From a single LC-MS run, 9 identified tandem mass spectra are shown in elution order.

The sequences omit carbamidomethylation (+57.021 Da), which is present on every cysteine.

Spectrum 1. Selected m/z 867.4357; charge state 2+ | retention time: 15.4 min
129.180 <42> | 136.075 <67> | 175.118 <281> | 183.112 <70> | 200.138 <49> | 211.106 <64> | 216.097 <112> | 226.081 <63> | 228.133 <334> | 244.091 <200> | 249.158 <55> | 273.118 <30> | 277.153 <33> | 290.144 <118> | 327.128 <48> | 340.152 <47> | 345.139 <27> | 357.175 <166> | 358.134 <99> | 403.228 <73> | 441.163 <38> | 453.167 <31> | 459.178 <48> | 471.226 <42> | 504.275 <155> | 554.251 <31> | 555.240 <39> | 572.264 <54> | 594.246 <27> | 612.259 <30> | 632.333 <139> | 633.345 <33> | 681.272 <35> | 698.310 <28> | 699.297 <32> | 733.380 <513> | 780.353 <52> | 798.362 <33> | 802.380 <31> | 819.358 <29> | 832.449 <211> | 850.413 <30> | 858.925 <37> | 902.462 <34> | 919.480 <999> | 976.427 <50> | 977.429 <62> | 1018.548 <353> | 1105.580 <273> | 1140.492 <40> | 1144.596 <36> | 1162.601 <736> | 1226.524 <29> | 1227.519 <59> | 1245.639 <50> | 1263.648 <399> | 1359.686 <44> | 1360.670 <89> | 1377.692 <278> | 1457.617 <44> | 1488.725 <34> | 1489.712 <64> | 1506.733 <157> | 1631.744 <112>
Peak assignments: {"y1 +R": 175.118, "y2 +D": 290.144, "y3 +L": 403.228, "y4 +T": 504.275, "y5 +Q": 632.333, "y6 +T": 733.380, "y7 +V": 832.449, "y8 +S": 919.480, "y9 +V": 1018.548, "y10 +S": 1105.580, "y11 +G": 1162.601, "y12 +T": 1263.648, "y13 +N": 1377.692, "y14 +E": 1506.733, "b2 +IN": 228.133, "b3 +E": 357.175, "b5 +NT": 572.264, "y2-NH3": 273.118, "y11-H2O": 1144.596, "y12-H2O": 1245.639, "y13-H2O": 1359.686, "y13-NH3": 1360.670, "y14-H2O": 1488.725, "y14-NH3": 1489.712, "y15-NH3²⁺": 802.380, "b2-NH3": 211.106, "b3-NH3": 340.152, "b5-H2O": 554.251, "b5-NH3": 555.240, "b6-NH3": 612.259, "b7-H2O": 698.310, "b7-NH3": 699.297, "b8-NH3": 798.362, "a2": 200.138, "p-NH3²⁺": 858.925, "int(NT)": 216.097, "int(NE-H2O)": 226.081, "int(NE)": 244.091, "int(ENT-H2O)": 327.128, "int(ENT)": 345.139, "int(NEN)": 358.134, "int(NENT)": 459.178}
Shortlist:
1. INENTGSVSVTQTLDR, near certain, 99%
Share of listed intensity explained: 87%

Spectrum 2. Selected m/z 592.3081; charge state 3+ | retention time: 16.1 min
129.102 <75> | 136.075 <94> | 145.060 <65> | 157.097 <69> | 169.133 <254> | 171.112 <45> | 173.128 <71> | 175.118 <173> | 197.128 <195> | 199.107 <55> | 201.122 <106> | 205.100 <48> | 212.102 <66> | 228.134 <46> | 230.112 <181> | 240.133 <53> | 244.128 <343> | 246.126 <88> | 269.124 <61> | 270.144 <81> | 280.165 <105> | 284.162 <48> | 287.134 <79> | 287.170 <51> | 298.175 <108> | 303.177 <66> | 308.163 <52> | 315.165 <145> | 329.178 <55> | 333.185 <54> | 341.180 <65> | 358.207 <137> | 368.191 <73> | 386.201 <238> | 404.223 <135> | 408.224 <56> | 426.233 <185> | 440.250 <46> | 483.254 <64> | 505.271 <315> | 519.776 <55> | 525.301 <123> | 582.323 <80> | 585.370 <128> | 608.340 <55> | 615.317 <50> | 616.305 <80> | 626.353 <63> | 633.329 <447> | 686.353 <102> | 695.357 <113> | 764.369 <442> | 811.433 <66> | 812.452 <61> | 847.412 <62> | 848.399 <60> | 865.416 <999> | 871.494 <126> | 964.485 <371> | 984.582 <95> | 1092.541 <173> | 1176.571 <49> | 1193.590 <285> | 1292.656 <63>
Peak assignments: {"y1 +R": 175.118, "y2 +Q": 303.177, "y3 +T": 404.223, "y4 +T": 505.271, "y5 +Q": 633.329, "y6 +M": 764.369, "y7 +T": 865.416, "y8 +V": 964.485, "y9 +Q": 1092.541, "y10 +T": 1193.590, "y11 +V": 1292.656, "y12²⁺ +P": 695.357, "b2 +SG": 145.060, "b3 +V": 244.128, "b4 +A": 315.165, "b5 +A": 386.201, "b6 +P": 483.254, "b7 +V": 582.323, "b9 +TQ": 811.433, "y5-H2O": 615.317, "y5-NH3": 616.305, "y5-H2O²⁺": 308.163, "y7-H2O": 847.412, "y10-NH3": 1176.571, "y12-H2O²⁺": 686.353, "b5-H2O": 368.191, "a4": 287.170, "a5": 358.207, "int(GV-CO)": 129.102, "int(GV)": 157.097, "int(PV-CO)": 169.133, "int(VA)": 171.112, "int(VT-CO)": 173.128, "int(PV)": 197.128, "int(VT)": 201.122, "int(TQ-H2O)": 212.102, "int(QV)": 228.134, "int(TQ)": 230.112, "int(AAP)": 240.133, "int(PVT-H2O)": 280.165, "int(PVT)": 298.175, "int(VTQ)": 329.178, "int(PVTQ)": 426.233, "int(PVTQV)": 525.301, "int(PVTQVT)": 626.353}
Shortlist:
1. SGVAAPVTQVTMQTTQR, near certain, 99%
Share of listed intensity explained: 84%

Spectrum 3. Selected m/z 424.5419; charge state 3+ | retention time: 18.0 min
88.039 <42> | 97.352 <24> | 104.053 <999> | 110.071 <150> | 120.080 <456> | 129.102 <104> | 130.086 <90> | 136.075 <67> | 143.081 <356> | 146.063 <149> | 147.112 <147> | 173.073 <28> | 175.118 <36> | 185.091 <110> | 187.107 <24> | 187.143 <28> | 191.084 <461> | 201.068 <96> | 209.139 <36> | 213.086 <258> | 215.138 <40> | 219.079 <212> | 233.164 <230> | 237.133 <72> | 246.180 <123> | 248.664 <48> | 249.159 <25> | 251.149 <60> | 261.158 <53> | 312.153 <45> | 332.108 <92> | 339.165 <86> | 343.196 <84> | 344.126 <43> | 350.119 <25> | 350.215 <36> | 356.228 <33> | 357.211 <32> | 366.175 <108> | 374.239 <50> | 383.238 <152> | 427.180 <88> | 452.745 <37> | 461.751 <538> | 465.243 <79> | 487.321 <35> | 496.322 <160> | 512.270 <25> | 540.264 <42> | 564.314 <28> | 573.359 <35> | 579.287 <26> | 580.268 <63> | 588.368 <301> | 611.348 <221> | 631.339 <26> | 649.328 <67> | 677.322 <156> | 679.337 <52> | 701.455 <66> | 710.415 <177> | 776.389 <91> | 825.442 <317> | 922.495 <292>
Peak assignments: {"y1 +K": 147.112, "y2 +V": 246.180, "y3 +H": 383.238, "y4 +L": 496.322, "y4²⁺": 248.664, "y5 +D": 611.348, "y6 +V": 710.415, "y7 +D": 825.442, "y8 +P": 922.495, "y8²⁺": 461.751, "b2 +MS": 219.079, "b3 +M": 350.119, "y1-H2O": 129.102, "y1-NH3": 130.086, "y8-H2O²⁺": 452.745, "b2-H2O": 201.068, "b3-H2O": 332.108, "a2": 191.084, "int(PD-CO)": 185.091, "int(HV-CO)": 209.139, "int(PD)": 213.086, "int(HV)": 237.133, "int(LH)": 251.149, "int(PDV)": 312.153, "int(MPD)": 344.126, "int(LHV)": 350.215, "int(DLH)": 366.175, "int(PDVD)": 427.180, "int(VDLH)": 465.243, "int(PDVDL)": 540.264, "int(PDVDLH)": 677.322, "D immonium": 88.039, "M immonium": 104.053, "H immonium": 110.071}
Shortlist:
1. MSMPDVDLHVK, near certain, 99%
Share of listed intensity explained: 68%

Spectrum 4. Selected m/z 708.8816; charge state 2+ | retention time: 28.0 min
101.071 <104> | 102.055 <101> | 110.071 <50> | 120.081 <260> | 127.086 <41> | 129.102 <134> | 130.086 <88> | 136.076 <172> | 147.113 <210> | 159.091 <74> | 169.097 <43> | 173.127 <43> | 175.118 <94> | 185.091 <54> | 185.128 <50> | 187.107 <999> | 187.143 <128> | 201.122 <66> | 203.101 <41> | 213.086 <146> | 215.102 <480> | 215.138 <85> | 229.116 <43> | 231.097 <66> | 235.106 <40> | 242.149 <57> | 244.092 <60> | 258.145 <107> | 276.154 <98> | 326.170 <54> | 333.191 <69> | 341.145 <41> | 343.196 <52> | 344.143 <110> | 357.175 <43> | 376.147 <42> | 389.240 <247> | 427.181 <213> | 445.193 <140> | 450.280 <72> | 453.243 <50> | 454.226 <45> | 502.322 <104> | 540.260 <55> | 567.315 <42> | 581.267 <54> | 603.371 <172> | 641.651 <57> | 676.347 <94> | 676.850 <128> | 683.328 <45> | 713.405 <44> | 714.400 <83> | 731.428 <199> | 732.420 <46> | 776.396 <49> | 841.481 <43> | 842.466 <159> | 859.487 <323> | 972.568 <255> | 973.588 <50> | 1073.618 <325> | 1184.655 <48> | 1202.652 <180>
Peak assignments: {"y1 +K": 147.113, "y2 +E": 276.154, "y3 +L": 389.240, "y4 +I": 502.322, "y5 +T": 603.371, "y6 +Q": 731.428, "y7 +Q": 859.487, "y8 +L": 972.568, "y9 +T": 1073.618, "y10 +E": 1202.652, "b2 +DV": 215.102, "b3 +E": 344.143, "b4 +T": 445.193, "y1-H2O": 129.102, "y1-NH3": 130.086, "y2-H2O": 258.145, "y6-NH3": 714.400, "y7-H2O": 841.481, "y7-NH3": 842.466, "y10-H2O": 1184.655, "b4-H2O": 427.181, "b5-H2O": 540.260, "a2": 187.107, "int(TL-CO)": 187.143, "int(VE-CO)": 201.122, "int(ET-CO)": 203.101, "int(ET-H2O)": 213.086, "int(TL)": 215.138, "int(VE)": 229.116, "int(ET)": 231.097, "int(LQ)": 242.149, "int(TLQ)": 343.196, "Q immonium": 101.071, "E immonium": 102.055}
Shortlist:
1. DVETLQQTILEK, near certain, 99%
Share of listed intensity explained: 74%

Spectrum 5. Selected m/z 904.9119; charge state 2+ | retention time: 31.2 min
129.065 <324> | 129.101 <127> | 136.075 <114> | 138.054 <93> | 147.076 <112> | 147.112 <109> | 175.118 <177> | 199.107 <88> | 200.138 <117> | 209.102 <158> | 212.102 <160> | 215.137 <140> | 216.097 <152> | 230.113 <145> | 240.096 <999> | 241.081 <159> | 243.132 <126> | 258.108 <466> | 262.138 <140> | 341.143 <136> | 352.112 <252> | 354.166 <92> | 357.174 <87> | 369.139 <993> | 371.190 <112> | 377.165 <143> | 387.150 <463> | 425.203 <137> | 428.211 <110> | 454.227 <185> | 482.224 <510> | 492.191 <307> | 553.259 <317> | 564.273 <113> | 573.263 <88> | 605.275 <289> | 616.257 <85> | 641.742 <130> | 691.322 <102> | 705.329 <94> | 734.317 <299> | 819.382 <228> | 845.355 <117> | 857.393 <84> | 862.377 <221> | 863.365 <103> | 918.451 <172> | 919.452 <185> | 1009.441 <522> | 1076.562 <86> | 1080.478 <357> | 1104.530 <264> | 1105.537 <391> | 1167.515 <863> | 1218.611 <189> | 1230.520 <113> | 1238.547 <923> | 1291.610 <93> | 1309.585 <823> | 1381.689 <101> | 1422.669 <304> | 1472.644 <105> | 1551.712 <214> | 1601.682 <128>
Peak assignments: {"y1 +K": 147.112, "y2 +D": 262.138, "y3 +D": 377.165, "y4 +D": 492.191, "y5 +L": 605.275, "y6 +E": 734.317, "y7 +Q": 862.377, "y8 +F": 1009.441, "y9 +A": 1080.478, "y10 +S": 1167.515, "y11 +A": 1238.547, "y12 +A": 1309.585, "y13 +L": 1422.669, "y14 +E": 1551.712, "b2 +EQ": 258.108, "b3 +E": 387.150, "y1-H2O": 129.101, "y7-NH3": 845.355, "b2-H2O": 240.096, "b2-NH3": 241.081, "b3-H2O": 369.139, "b4-H2O": 482.224, "b5-H2O": 553.259, "a2": 230.113, "int(EL-CO)": 215.137, "int(EL)": 243.132, "int(QEL)": 371.190}
Shortlist:
1. EQELAASAFQELDDDK, near certain, 99%
Share of listed intensity explained: 66%

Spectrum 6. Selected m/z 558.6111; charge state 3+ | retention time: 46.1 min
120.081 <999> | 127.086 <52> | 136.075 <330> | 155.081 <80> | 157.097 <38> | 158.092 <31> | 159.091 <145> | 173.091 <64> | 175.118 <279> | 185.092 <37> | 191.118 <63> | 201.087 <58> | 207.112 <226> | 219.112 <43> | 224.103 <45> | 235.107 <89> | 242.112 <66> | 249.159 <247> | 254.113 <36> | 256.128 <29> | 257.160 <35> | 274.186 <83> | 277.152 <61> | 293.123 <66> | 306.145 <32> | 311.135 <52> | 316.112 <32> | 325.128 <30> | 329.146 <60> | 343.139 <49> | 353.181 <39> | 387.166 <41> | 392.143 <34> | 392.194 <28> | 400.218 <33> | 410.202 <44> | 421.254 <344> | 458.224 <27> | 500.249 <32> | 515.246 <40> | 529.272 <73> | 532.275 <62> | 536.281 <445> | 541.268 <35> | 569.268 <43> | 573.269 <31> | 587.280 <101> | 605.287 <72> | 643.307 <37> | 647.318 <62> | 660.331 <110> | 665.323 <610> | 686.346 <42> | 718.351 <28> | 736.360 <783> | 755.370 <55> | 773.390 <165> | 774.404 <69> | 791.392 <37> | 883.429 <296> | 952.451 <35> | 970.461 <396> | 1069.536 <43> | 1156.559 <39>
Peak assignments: {"y1 +R": 175.118, "y2 +V": 274.186, "y3 +F": 421.254, "y4 +D": 536.281, "y5 +E": 665.323, "y6 +A": 736.360, "y7 +F": 883.429, "y8 +S": 970.461, "y9 +V": 1069.536, "y10 +S": 1156.559, "b2 +LY": 277.152, "b6": 605.287, "b8 +VS": 791.392, "y1-NH3": 158.092, "y2-NH3": 257.160, "y5-H2O": 647.318, "y6-H2O": 718.351, "y8-H2O": 952.451, "b5-H2O": 500.249, "b6-H2O": 587.280, "b7-H2O": 686.346, "a2": 249.159, "int(GP-CO)": 127.086, "int(GP)": 155.081, "int(PS-CO)": 157.097, "int(AE-CO)": 173.091, "int(PS)": 185.092, "int(FA-CO)": 191.118, "int(AE)": 201.087, "int(SF-CO)": 207.112, "int(FA)": 219.112, "int(GPS-H2O)": 224.103, "int(SF)": 235.107, "int(GPS)": 242.112, "int(SFA)": 306.145, "int(AED)": 316.112, "int(GPSS)": 329.146, "int(EDF)": 392.143, "int(PSSVS)": 458.224, "F immonium": 120.081, "Y immonium": 136.075}
Shortlist:
1. LYGPSSVSFAEDFVR, near certain, 99%
Share of listed intensity explained: 83%

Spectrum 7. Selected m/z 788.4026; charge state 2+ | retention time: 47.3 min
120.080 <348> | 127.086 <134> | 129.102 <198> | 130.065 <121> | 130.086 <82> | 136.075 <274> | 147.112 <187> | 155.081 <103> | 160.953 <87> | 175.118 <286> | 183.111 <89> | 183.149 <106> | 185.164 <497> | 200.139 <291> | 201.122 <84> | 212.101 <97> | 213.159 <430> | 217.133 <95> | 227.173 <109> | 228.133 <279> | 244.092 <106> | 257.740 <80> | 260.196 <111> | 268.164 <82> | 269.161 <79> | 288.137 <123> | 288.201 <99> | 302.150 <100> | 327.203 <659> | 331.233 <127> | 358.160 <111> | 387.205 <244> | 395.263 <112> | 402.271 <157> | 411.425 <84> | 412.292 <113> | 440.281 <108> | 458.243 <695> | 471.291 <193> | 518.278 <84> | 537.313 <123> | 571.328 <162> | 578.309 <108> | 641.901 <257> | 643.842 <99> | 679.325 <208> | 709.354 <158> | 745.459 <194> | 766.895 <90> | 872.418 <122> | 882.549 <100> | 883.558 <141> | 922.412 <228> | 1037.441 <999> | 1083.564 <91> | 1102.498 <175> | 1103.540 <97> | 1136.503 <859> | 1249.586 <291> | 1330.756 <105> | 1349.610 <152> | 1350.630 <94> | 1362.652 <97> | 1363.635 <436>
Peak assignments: {"y1 +R": 175.118, "y2 +L": 288.201, "y5 +MEM": 679.325, "y7 +NE": 922.412, "y8 +D": 1037.441, "y9 +V": 1136.503, "y10 +L": 1249.586, "y11 +N": 1363.635, "b2 +VL": 213.159, "b3 +N": 327.203, "b4 +L": 440.281, "a2": 185.164, "a4": 412.292, "int(LN-CO)": 200.139, "int(LN)": 228.133, "int(NE)": 244.092}
Shortlist:
1. VLNLVDNEMEMLR, very likely, 90%
Share of listed intensity explained: 46%

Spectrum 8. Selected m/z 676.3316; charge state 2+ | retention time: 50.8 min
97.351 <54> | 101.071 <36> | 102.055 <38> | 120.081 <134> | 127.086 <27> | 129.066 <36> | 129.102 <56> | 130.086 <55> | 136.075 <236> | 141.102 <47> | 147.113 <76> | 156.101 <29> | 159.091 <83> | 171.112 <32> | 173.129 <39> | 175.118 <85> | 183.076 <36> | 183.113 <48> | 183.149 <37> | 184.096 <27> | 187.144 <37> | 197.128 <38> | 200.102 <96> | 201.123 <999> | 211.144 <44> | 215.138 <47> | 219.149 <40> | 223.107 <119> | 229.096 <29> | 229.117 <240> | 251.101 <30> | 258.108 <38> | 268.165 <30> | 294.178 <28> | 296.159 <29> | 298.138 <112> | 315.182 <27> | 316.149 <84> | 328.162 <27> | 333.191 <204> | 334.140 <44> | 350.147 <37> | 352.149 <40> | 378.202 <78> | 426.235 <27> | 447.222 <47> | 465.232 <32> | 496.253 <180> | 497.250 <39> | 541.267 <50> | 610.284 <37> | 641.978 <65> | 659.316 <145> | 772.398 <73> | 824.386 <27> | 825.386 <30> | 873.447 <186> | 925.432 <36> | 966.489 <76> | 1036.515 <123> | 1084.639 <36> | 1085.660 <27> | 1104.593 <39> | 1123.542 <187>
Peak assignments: {"y1 +K": 147.113, "y2 +W": 333.191, "y3 +Y": 496.253, "y4 +Y": 659.316, "y5 +L": 772.398, "y6 +T": 873.447, "y7 +Y": 1036.515, "y8 +S": 1123.542, "b2 +DL": 229.117, "b3 +S": 316.149, "y1-H2O": 129.102, "y1-NH3": 130.086, "y2-H2O": 315.182, "b3-H2O": 298.138, "a2": 201.123, "int(TL-CO)": 187.144, "int(TL-H2O)": 197.128, "int(TL)": 215.138, "int(SY-CO)": 223.107, "int(SY)": 251.101, "int(SYT-H2O)": 334.140, "int(YW)": 350.147, "int(SYT)": 352.149, "int(YTL)": 378.202, "int(LSYT)": 465.232, "int(YTLY)": 541.267, "Y immonium": 136.075, "W immonium": 159.091}
Shortlist:
1. DLSYTLYYWK, near certain, 99%
Share of listed intensity explained: 70%

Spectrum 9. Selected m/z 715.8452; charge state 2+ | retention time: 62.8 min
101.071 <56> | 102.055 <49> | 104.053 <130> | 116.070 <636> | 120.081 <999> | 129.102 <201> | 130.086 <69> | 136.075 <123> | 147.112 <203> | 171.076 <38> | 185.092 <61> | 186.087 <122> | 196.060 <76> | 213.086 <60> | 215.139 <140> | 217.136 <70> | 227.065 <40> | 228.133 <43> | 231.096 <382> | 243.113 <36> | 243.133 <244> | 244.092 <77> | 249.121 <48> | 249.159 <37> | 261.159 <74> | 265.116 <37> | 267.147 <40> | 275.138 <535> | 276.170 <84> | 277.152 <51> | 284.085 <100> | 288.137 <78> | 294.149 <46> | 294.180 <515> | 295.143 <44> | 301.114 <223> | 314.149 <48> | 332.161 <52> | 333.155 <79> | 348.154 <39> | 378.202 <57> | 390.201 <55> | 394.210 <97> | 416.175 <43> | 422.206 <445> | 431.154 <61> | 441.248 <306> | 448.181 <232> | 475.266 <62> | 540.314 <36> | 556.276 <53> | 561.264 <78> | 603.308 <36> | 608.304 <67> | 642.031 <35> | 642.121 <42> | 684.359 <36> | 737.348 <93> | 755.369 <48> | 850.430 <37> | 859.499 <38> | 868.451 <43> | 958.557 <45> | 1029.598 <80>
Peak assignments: {"y1 +P": 116.070, "y2 +D": 231.096, "y4 +GQ": 416.175, "b2 +LE": 243.133, "b3 +F": 390.201, "b6 +TTY": 755.369, "b7 +L": 868.451, "y2-H2O": 213.086, "b6-H2O": 737.348, "b7-H2O": 850.430, "a2": 215.139, "int(GQD)": 301.114, "int(FGQ)": 333.155, "int(TYL)": 378.202, "int(FGQD)": 448.181, "Q immonium": 101.071, "E immonium": 102.055, "F immonium": 120.081, "Y immonium": 136.075}
Shortlist:
1. LEFTTYLFGQDP, near certain, 99%
Share of listed intensity explained: 44%

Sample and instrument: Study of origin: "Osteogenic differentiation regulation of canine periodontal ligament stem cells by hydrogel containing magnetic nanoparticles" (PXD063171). Taxonomy: Canis lupus lupus. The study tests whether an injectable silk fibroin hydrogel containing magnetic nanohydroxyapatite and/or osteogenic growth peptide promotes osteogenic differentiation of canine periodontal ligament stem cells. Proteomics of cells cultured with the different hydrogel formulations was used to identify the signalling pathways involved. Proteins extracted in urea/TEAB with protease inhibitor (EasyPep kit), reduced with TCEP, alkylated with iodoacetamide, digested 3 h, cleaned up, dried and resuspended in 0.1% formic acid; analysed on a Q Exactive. Sample conditions: material: periodontal ligament stem cells. enzyme=trypsin. Which instrument? Q Exactive.